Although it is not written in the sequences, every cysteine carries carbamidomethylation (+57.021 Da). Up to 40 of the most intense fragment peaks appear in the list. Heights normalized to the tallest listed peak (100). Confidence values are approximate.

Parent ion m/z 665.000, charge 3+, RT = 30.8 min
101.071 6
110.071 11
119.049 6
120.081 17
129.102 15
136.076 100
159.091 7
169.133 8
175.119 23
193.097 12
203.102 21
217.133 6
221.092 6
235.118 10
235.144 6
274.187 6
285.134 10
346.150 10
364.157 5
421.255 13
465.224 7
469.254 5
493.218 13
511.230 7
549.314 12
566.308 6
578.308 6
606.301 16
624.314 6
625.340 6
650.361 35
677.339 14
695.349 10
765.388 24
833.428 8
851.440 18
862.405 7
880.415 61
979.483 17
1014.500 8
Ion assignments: y1 at 175.119, y2 at 274.187, y3 at 421.255, y4 at 549.314, y5 at 650.361, y6 at 765.388, y7 at 880.415, y8 at 979.483, b3 at 364.157, b4 at 511.230, b5 at 624.314, b6 at 695.349, b8 at 851.440, b9 at 1014.500, y7-H2O at 862.405, b3-H2O at 346.150, b4-H2O at 493.218, b5-H2O at 606.301, b6-H2O at 677.339, b8-H2O at 833.428, internal GY-CO at 193.097, internal GY at 221.092, internal PH at 235.118, internal HF at 285.134, internal HFIA at 469.254, internal PHFIA at 566.308, imm. Q at 101.071, imm. H at 110.071, imm. F at 120.081, imm. Y at 136.076
Interpretation: EPHFIAVGYVDDTQFVR
Probability correct: 99%
Molecular formula: C92H133N23O27; Intensity explained: 85%; Bonds covered: 13 of 16; Neutral mass: 1991.978 Da

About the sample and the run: Sampled organism(s): Homo sapiens. Conditions of this sample: strain: EBV-transformed B-lymphoblastoid cell line; material: cells; medium: RPMI with 10% fetal calf serum; extract: HLA-DQ bound peptides, anti-DQ affinity purification and acid elution; method: nano-LC C18, Q Exactive data-dependent acquisition, positive mode. Ion dissociation was performed by HCD.